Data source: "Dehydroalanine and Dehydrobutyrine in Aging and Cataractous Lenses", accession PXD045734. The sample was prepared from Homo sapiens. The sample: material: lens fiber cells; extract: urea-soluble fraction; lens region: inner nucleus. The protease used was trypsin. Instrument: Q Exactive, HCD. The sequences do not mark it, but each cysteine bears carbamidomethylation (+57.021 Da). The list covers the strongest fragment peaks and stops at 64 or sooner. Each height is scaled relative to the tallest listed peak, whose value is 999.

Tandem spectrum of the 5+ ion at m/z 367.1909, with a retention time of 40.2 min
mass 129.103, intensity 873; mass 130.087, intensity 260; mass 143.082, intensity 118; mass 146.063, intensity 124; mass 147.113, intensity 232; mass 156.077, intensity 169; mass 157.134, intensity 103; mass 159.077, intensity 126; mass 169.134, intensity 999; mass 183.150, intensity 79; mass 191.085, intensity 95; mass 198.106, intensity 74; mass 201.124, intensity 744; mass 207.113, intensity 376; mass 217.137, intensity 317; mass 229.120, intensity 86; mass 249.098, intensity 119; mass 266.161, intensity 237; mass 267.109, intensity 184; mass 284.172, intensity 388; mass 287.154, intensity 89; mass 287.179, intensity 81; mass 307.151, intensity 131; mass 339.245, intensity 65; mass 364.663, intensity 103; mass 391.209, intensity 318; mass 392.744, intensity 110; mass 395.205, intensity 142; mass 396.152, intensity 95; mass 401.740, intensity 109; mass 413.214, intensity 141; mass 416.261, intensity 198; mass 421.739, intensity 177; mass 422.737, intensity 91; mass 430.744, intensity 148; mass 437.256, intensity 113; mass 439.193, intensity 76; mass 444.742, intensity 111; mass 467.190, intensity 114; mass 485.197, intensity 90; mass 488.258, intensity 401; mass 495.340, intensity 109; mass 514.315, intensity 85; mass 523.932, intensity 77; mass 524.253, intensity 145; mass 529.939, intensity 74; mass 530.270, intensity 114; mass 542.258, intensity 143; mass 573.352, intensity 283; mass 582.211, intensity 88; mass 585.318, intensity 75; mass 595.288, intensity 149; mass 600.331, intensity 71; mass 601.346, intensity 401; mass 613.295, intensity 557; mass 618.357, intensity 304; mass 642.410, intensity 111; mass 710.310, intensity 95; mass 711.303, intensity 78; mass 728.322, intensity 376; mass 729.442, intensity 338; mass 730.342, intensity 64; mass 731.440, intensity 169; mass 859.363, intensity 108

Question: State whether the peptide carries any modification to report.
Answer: Yes, the peptide has deamidation on Q12.

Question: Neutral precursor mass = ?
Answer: The m/z less the proton mass (1.00728), all multiplied by 5, is 1830.918 Da.

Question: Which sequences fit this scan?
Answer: LMSFRPIKMDAQ(+0.98)EHK
Assignment confidence: 0.98

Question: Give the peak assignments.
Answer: 129.103 y1-H2O | 130.087 y1-NH3 | 147.113 y1 | 198.106 y3-H2O++ | 207.113 y3++ | 217.137 a2 | 266.161 y2-H2O | 284.172 y2 | 307.151 y5++ | 364.663 y6++ | 391.209 int(SFR) | 395.205 y3-H2O | 396.152 int(Q(+0.98)EH) | 413.214 y3 | 467.190 int(AQ(+0.98)EH) | 488.258 int(IKMD) | 495.340 int(RPIK) | 514.315 int(FRPI) | 524.253 y4-H2O | 529.939 y13+++ | 530.270 y13+++ isotope | 542.258 y4 | 595.288 y5-H2O | 613.295 y5 | 710.310 y6-H2O | 728.322 y6 | 859.363 y7

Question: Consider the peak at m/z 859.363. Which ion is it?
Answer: The signal at m/z 859.363 is annotated y7: the last 7 residues (MDAQEHK), charge 1+.

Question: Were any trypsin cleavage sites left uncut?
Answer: 1 (after K8).

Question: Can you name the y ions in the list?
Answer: y1, y2, y3, y4, y5, y6, y7 and y13.

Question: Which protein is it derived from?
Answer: Beta-crystallin B1 (CRYBB1, P53674), residues 136 to 150.